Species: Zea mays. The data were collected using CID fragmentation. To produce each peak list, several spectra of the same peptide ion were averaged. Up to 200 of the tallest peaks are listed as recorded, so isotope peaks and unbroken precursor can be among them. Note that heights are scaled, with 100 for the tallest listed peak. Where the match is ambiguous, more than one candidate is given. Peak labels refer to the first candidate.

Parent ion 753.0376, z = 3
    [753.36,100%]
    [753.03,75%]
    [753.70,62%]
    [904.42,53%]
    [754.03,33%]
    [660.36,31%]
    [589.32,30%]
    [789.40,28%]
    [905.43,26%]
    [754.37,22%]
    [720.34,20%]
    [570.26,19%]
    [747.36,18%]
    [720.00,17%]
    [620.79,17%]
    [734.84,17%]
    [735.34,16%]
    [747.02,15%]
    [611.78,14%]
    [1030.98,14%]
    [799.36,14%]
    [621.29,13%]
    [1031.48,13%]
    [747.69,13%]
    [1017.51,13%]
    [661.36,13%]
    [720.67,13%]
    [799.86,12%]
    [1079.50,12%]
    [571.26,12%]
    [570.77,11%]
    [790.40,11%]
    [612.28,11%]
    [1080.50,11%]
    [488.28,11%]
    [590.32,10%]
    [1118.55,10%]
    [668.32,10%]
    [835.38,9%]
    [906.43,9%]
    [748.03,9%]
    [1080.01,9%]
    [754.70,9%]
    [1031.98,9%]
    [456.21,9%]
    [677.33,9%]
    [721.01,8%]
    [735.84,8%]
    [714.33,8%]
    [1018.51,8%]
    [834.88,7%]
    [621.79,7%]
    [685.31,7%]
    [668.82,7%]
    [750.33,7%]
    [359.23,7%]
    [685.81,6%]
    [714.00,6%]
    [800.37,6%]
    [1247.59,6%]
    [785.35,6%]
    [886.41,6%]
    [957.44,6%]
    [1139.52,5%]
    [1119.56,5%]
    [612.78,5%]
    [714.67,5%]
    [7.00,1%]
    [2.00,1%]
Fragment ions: 359.23 is y3 | 456.21 is b8(2+) | 488.28 is y4 | 570.26 is b10(2+) | 570.77 is b10(2+)+i | 571.26 is b10(2+)+2i | 589.32 is y5 | 590.32 is y5+i | 611.78 is b11-18(2+) | 612.28 is b11-18(2+)+i | 612.78 is b11-18(2+)+2i | 620.79 is b11(2+) | 621.29 is b11(2+)+i | 621.79 is b11(2+)+2i | 660.36 is y6 | 661.36 is y6+i | 668.32 is b12-18(2+) | 668.82 is b12-18(2+)+i | 677.33 is b12(2+) | 720.00 is y19(3+) | 720.34 is y19(3+)+i | 720.67 is y19(3+)+2i | 721.01 is y19(3+)+3i | 734.84 is b13(2+) | 735.34 is b13(2+)+i | 735.84 is b13(2+)+2i | 747.02 is prec-18(3+) | 747.36 is prec-18(3+)+i | 747.69 is prec-18(3+)+2i | 748.03 is prec-18(3+)+3i | 753.03 is prec(3+) | 753.36 is prec(3+)+i | 753.70 is prec(3+)+2i | 754.03 is prec(3+)+3i | 789.40 is y7 | 790.40 is y7+i | 799.36 is b14(2+) | 799.86 is b14(2+)+i | 800.37 is b14(2+)+2i | 834.88 is b15(2+) | 835.38 is b15(2+)+i | 886.41 is y8-18 | 904.42 is y8 | 905.43 is y8+i | 906.43 is y8+2i | 957.44 is y17(2+) | 1017.51 is y9 | 1018.51 is y9+i | 1030.98 is y18(2+) | 1031.48 is y18(2+)+i | 1031.98 is y18(2+)+2i | 1079.50 is y19(2+) | 1080.01 is y19(2+)+i | 1080.50 is y19(2+)+2i | 1118.55 is y10 | 1119.56 is y10+i | 1139.52 is b10 | 1247.59 is y11
Interpretation: VPFEVDHSVETLDEATEALR (confident)
Molecular formula: C98H153N25O36; Bonds covered: 13 of 19